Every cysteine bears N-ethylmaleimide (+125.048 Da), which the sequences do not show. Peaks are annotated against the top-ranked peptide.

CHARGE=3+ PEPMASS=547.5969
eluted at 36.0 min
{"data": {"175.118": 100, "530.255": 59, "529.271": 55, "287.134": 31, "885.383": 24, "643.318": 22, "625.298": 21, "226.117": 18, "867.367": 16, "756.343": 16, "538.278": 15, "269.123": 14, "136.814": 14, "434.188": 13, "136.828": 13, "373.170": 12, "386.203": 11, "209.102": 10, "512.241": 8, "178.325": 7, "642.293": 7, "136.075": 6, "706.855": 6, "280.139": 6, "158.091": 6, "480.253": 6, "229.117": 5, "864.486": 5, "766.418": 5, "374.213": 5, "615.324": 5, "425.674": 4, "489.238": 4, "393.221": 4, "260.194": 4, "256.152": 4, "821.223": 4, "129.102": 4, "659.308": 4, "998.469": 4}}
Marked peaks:
mz,ion
175.118,y1 +R
374.213,y3 +QA
489.238,y4 +D
642.293,y5 +H(+15.99)
756.343,y6 +N
885.383,y7 +E
998.469,y8 +I
209.102,b2 +AH
280.139,b3 +A
393.221,b4 +L
480.253,b5 +S
643.318,b6 +Y
158.091,y1-NH3
867.367,y7-H2O
434.188,y7-H2O 2+
625.298,b6-H2O
615.324,a6
136.075,imm Y
Proposed peptides:
1. AHALSYIENH(+15.99)DQAR (prob. 90%)
Modified residues: oxidation on H10; Mass error: -0.9 ppm; Intensity explained: 47%; Cleavages seen: 11 of 13

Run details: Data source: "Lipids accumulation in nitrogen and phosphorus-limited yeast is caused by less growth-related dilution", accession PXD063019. Organisms in this study: Yarrowia lipolytica and Rhodotorula toruloides. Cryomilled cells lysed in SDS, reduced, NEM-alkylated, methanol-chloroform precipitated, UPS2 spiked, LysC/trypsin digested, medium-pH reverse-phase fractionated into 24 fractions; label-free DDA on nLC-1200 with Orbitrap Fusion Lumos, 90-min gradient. Experimental condition: strain: IFO0880; material: cells; method: label-free data-dependent acquisition, Orbitrap Fusion Lumos. Protein cleavage by trypsin. The peptide ions were fragmented by HCD.